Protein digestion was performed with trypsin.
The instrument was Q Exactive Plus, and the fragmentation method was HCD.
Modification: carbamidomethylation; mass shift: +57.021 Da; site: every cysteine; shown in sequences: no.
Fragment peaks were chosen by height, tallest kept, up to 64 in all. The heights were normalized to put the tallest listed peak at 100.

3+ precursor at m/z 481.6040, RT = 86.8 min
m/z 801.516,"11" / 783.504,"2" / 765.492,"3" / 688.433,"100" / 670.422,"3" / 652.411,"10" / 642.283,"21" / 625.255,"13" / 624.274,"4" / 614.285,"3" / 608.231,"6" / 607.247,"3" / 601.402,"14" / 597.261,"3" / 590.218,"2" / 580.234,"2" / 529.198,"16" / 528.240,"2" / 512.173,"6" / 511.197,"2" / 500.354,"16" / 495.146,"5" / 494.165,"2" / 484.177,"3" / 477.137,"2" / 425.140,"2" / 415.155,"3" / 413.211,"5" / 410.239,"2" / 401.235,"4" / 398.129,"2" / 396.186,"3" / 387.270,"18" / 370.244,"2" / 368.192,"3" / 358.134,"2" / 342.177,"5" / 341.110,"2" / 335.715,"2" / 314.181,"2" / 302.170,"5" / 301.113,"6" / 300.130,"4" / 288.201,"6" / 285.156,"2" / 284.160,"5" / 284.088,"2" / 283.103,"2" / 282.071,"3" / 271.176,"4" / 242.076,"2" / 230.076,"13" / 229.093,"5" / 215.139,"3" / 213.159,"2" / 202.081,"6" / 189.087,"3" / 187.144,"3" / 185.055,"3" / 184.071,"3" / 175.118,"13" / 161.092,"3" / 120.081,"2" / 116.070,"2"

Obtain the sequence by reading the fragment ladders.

Precursor (3+) at m/z 481.6040: neutral mass 1441.790 Da.

Start at 19.018 (water plus a proton) and follow the y series from the C-terminus:
y1 175.118: +156.100 = R
y2 288.201: +113.083 = L/I
y3 387.270: +99.069 = V
y4 500.354: +113.084 = L/I
y5 601.402: +101.048 = T
y6 688.433: +87.031 = S
y7 801.516: +113.083 = L/I
Intact peptide (MH+) less the final y ion: 641.28 = residues left unassigned

b series, N-terminal end first, starting from the mass of a proton (1.007):
b2 230.076: +229.069 = tentatively D + N, order unknown
b3 301.113: +71.037 = A
b4 358.134: +57.021 = G
b5 415.155: +57.021 = G
b6 529.198: +114.043 = N
b7 642.283: +113.085 = L/I

So far the sequence reads [229.069 Da]AGGNLLSTLVLR, with masses in place of the unread parts. I and L are not distinguished.

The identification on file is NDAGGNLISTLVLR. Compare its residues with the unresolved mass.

ND accounts for the 229.069 gap (calc. 229.070).
The peptide's calculated mass is 1441.789 Da.

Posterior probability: 0.99
Annotation:
688.43 → y6
642.28 → b7
387.27 → y3
500.35 → y4
529.20 → b6
601.40 → y5
230.08 → b2
175.12 → y1
625.26 → b7-NH3
801.52 → y7
301.11 → b3
288.20 → y2
512.17 → b6-NH3
202.08 → a2
229.09 → internal GGN
342.18 → internal GGNL
284.16 → internal IST-H2O
302.17 → internal IST
624.27 → b7-H2O
271.18 → y2-NH3
401.24 → internal STLV
300.13 → internal AGGN
614.29 → a7
189.09 → internal ST
670.42 → y6-H2O
187.14 → internal TL-CO
415.16 → b5
161.09 → internal ST-CO
215.14 → internal TL
285.16 → internal GNL
284.09 → b3-NH3
370.24 → y3-NH3
358.13 → b4
398.13 → b5-NH3
335.72 → y6-H2O^2
283.10 → b3-H2O
213.16 → internal LV
783.50 → y7-H2O
341.11 → b4-NH3